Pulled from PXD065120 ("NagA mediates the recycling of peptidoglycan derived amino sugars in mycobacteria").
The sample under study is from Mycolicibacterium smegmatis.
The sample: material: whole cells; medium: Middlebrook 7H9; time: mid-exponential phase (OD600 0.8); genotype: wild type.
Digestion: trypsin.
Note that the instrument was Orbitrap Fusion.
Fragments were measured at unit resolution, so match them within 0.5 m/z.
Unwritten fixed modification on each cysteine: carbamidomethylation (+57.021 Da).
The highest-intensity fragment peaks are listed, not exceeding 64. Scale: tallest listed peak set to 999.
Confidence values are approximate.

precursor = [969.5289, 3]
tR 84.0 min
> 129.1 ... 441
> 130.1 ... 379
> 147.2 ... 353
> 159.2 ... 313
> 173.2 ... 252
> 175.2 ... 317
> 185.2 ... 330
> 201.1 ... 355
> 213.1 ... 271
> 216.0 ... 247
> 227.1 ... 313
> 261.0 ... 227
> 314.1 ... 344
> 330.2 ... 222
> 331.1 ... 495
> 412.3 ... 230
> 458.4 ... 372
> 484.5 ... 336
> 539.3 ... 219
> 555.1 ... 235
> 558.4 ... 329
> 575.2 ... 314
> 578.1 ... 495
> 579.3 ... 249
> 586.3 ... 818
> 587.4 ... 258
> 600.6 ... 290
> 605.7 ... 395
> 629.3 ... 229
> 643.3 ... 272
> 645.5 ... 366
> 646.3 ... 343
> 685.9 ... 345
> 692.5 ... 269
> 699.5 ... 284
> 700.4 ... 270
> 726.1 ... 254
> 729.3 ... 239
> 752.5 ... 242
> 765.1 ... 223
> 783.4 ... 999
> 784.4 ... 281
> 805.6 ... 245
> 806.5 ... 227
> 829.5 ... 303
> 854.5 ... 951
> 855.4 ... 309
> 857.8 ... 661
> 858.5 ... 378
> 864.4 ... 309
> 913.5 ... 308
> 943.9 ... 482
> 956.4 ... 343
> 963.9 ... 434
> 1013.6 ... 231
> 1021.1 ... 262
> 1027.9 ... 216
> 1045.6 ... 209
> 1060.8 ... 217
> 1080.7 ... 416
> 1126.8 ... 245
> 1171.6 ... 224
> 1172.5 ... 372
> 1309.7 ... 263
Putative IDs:
1. KSIEKLEDLDLVSQDLLIAHAGELEK 0.99
Mods: none | Calculated mass: 2905.5648 Da | Bond coverage: 13 of 25 | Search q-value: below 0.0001 | Source protein: DNA protection during starvation protein (dps, A0R692) | Species: Mycolicibacterium smegmatis | Observed mass: 2905.565 Da | Order taken from the database: K1-S2, I3-E4, K5-L6, E7-D10, L11-V12, S13-D15, G22-E25
Annotation:
- 129.1: y1-18
- 147.2: y1
- 216.0: b2
- 458.4: b4
- 484.5: y9(2+)
- 575.2: y5
- 586.3: b5 or b10(2+)
- 629.3: y6-17
- 646.3: y6
- 692.5: b12(2+)
- 699.5: b6
- 783.4: y7
- 784.4: y7 iso1
- 854.5: y8
- 855.4: y8 iso1
- 857.8: b15(2+)
- 963.9: parent-18(3+)
- 1080.7: y10
- 1171.6: b10